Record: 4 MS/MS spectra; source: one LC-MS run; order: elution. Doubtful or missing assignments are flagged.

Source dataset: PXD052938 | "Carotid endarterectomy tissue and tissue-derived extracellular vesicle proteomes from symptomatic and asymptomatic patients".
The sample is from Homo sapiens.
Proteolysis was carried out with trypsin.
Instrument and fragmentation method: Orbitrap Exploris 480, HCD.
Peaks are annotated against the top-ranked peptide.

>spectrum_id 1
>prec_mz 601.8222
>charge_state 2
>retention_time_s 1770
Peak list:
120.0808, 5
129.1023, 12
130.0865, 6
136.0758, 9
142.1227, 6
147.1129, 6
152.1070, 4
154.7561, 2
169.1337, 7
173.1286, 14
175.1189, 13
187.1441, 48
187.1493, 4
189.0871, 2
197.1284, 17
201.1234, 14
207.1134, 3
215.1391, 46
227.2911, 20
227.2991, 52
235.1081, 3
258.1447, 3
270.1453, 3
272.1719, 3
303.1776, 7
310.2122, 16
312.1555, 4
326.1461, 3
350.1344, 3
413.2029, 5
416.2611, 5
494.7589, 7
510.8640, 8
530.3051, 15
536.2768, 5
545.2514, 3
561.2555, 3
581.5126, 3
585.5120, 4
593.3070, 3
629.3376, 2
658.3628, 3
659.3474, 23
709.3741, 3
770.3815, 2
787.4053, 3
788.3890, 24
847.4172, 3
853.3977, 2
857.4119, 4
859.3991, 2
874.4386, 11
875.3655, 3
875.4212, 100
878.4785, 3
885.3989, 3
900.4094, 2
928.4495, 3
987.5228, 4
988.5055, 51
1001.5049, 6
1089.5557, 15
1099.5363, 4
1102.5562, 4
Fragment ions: 173.1286 is internal IS-CO | 175.1189 is y1 | 187.1441 is a2 | 197.1284 is b2-H2O | 201.1234 is internal IS | 215.1391 is b2 | 303.1776 is y2 | 310.2122 is b3-H2O | 416.2611 is y3 | 494.7589 is y8^2 | 530.3051 is y4 | 536.2768 is y9-H2O^2 | 593.3070 is parent-NH3^2 | 659.3474 is y5 | 770.3815 is y6-H2O | 788.3890 is y6 | 857.4119 is y7-H2O | 875.4212 is y7 | 988.5055 is y8 | 1089.5557 is y9
ID: LTISEQ(+0.98)NIQR
Match confidence: 98%
Close rivals: none
Chemical formula: C50H87N15O19
Species: Homo sapiens
Order not shown by the fragments: none

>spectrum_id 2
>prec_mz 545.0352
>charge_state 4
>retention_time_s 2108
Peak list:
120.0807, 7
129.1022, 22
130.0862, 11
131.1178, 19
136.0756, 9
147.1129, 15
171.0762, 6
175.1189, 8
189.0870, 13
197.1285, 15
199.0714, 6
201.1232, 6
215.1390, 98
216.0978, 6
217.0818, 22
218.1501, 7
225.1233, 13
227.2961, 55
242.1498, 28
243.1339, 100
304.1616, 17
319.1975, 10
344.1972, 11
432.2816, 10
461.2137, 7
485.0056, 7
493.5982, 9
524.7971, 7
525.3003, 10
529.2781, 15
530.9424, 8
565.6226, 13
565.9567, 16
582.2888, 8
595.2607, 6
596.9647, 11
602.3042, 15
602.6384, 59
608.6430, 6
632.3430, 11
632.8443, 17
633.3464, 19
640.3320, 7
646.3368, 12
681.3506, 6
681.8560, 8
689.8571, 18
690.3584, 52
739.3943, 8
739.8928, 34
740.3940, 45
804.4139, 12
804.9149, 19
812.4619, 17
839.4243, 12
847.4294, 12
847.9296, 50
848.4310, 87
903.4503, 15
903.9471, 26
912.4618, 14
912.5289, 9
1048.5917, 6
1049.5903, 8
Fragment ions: 129.1022 is y1-H2O | 130.0862 is y1-NH3 | 147.1129 is y1 | 201.1232 is y2-NH3 | 215.1390 is a2 | 218.1501 is y2 | 225.1233 is b2-H2O | 243.1339 is b2 | 319.1975 is y3 | 432.2816 is y4 | 524.7971 is y10^2 | 632.3430 is y12^2 | 632.8443 is y12^2 13C | 633.3464 is y12^2 13C2 | 681.3506 is y13-NH3^2 | 681.8560 is y13-NH3^2 13C | 689.8571 is y13^2 | 739.3943 is y14^2 | 812.4619 is y8 | 847.4294 is y16^2 | 1048.5917 is y10 | 1049.5903 is y10 13C
ID: LEIQSQ(+0.98)VDSQHVGHSVLTAK
Match confidence: 65%
Close rivals: LEIQSQVDSQ(+0.98)HVGHSVLTAK, probability 15%; LEIQ(+0.98)SQVDSQHVGHSVLTAK, probability 10%
Too few site-determining ions to place the modification firmly.
Species: Homo sapiens

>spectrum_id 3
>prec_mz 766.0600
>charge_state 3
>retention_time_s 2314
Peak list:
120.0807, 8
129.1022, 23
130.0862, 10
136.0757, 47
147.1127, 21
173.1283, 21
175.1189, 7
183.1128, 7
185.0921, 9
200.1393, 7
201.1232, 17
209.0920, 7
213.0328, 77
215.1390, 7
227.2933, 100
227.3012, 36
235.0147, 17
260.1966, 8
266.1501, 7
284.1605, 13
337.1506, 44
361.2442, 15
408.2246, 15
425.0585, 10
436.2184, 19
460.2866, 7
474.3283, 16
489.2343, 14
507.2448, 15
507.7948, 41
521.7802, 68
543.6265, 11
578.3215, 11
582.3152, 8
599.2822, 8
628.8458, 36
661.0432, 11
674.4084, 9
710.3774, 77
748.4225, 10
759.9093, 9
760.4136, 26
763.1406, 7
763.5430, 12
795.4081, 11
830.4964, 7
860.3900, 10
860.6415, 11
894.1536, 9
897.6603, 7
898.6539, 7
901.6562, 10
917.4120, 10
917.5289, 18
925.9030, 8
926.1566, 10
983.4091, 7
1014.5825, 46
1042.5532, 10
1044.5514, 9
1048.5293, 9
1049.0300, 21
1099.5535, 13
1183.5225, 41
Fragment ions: -
ID: no confident match

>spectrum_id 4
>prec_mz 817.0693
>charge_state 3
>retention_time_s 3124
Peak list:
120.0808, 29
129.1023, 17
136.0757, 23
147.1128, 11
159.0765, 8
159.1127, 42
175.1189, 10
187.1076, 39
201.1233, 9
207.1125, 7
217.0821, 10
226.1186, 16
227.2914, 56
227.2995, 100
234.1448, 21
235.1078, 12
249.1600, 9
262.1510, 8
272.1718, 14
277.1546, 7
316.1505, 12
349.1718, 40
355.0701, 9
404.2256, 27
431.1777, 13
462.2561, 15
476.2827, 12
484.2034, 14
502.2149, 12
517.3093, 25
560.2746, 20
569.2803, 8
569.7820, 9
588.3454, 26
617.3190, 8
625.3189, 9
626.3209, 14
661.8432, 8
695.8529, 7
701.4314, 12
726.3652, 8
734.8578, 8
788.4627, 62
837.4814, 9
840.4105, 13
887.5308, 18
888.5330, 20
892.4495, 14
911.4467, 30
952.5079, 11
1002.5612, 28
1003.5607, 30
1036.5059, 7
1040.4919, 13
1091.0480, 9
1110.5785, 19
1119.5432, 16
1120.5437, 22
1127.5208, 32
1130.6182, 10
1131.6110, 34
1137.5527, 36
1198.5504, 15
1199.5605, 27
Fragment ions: 129.1023 is y1-H2O | 136.0757 is immonium Y | 147.1128 is y1 | 226.1186 is b3-H2O | 234.1448 is y2 | 316.1505 is internal LN(+0.98)S | 349.1718 is y3 | 462.2561 is y4 | 560.2746 is b11-H2O^2 | 569.2803 is b11^2 | 569.7820 is b11^2 13C | 625.3189 is y5 | 626.3209 is y5 13C | 695.8529 is b14-H2O^2 | 726.3652 is y6 | 840.4105 is y7 | 892.4495 is b8 | 911.4467 is y8 | 1036.5059 is b10 | 1040.4919 is y9 | 1119.5432 is b11-H2O | 1120.5437 is b11-H2O 13C | 1127.5208 is y10 | 1137.5527 is b11 | 1198.5504 is y11 | 1199.5605 is y11 13C
ID: GSVLSREYSGTIASEANTYLN(+0.98)SK at M+1
Match confidence: 80%
Close rivals: none